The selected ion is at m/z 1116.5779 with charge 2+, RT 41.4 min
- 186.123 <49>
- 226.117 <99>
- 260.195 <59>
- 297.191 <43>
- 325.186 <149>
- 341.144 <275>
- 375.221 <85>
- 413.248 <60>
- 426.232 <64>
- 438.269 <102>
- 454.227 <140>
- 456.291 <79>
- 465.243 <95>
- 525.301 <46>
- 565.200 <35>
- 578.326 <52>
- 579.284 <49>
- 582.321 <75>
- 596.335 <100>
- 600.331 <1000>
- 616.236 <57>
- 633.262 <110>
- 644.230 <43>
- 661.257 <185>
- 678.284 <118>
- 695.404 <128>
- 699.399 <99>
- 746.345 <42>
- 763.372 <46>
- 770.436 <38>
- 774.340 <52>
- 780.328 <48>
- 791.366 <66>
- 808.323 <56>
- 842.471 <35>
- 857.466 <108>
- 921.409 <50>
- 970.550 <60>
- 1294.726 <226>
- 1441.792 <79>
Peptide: IGKNC[Trioxidation]NIFPGAVISAVPQDLK (0.85)
Mods: trioxidation on C5
Theoretical neutral mass: 2231.1620 Da
Backbone bonds with an ion: 11 of 20
Protein match: Acyl-(Acyl-carrier-protein)--UDP-N-acetylglucosamine O-acyltransferase (Fjoh_2902, A5FFU0)
Species: Flavobacterium johnsoniae
Observed mass: 2231.141 Da
Stretches of unproven order: I1-N4, C5-N6, P9-V12, P17-Q18, L20-K21
What each peak is:
186.123  internal GK
226.117  internal PQ
260.195  y_2
325.186  internal VPQ
341.144  internal PQD
375.221  y_3
413.248  b_4
438.269  internal PGAVI
454.227  internal PQDL
525.301  internal PGAVIS
582.321  y_5-18
600.331  y_5
661.257  b_6-17
678.284  b_6
699.399  y_6
763.372  a_7
770.436  y_7
774.340  b_7-17
791.366  b_7
857.466  y_8
921.409  b_8-17
970.550  y_9
1294.726  y_13
1441.792  y_14

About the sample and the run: Species: Flavobacterium johnsoniae UW101. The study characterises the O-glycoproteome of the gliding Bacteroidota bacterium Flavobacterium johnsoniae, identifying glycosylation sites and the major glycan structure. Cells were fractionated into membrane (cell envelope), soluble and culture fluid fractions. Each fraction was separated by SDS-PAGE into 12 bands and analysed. Sample conditions: strain: UW101; material: soluble fraction; extract: SDS-PAGE gel bands, trypsin digest. Digested with trypsin. Acquisition was done on Orbitrap Fusion Lumos.